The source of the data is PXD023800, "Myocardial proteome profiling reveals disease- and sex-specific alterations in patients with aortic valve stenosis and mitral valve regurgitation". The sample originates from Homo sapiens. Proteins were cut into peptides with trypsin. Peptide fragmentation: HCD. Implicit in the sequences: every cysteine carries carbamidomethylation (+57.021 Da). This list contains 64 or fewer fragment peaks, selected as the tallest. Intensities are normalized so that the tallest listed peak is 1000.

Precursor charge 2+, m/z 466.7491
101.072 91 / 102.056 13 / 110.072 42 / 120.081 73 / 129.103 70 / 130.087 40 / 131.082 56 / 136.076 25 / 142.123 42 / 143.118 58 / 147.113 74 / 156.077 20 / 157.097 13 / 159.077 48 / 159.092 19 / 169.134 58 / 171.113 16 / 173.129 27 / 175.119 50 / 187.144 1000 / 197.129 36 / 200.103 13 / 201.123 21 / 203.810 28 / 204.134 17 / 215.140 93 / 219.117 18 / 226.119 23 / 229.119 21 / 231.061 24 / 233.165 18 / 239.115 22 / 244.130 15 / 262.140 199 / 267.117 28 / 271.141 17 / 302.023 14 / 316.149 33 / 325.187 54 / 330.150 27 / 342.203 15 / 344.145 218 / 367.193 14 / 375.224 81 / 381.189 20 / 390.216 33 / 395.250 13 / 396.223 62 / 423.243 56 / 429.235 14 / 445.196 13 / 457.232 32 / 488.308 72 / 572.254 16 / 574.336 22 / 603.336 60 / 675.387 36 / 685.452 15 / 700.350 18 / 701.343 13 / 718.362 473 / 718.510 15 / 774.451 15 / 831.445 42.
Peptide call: TIDDLIDK (99%)
Formula: C40H69N9O16; Backbone bonds with an ion: 7 of 7; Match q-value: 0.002; Species: Homo sapiens; Order taken from the database: none
Peaks accounted for: a2 (187.144), y6 (718.362), int. IDD (344.145), y2 (262.140), b2 (215.140), y3 (375.224), y1 (147.113), y4 (488.308), y1-H2O (129.103), y5 (603.336), y7 (831.445), y1-NH3 (130.087), b2-H2O (197.129), int. IDDL (457.232), int. DD (231.061), int. ID (229.119), int. ID-CO (201.123), y6-H2O (700.350), int. DLI (342.203), y2-H2O (244.130), y6-NH3 (701.343), b4 (445.196)